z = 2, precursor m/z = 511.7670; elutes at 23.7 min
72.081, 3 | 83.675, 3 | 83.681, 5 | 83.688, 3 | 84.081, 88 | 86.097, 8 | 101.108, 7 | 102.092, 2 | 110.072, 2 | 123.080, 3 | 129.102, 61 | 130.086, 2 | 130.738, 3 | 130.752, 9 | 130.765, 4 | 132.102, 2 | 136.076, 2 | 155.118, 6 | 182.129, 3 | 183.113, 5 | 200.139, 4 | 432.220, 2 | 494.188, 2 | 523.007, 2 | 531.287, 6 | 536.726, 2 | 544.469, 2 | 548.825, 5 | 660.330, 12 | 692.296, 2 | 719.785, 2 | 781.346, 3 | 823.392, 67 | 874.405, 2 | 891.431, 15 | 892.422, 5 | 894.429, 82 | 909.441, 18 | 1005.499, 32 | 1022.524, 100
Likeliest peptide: KAYERNEL
Confidence: 0.99
Other possibilities: none close
Modified residues: none
Formula: C44H71N13O15
Calculated mass: 1021.5193 Da
Matched intensity: 69%
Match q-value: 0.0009
Species: Homo sapiens
Measured neutral mass: 1021.519 Da
Stretches of unproven order: R5-E7
Peaks accounted for: y1 132.102, y4 531.287, y5 660.330, y6 823.392, y7 894.429, b2 200.139, b7 891.431, b2-H2O 182.129, b2-NH3 183.113, b7-NH3 874.405, a1 101.108, precursor 1022.524, imm K-NH3 84.081, imm L/I 86.097, imm Y 136.076

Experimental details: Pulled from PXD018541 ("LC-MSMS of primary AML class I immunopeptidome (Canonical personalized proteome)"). In terms of species, the sample is from Homo sapiens. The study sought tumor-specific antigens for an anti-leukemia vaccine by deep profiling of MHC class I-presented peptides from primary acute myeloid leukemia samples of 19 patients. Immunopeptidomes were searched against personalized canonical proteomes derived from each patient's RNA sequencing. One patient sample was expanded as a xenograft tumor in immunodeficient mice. The sample: material: leukemic blasts; clinical group: acute myeloid leukemia; extract: MHC class I peptides. The peptides were not produced by a protease digestion step. Instrument of acquisition: Q Exactive HF.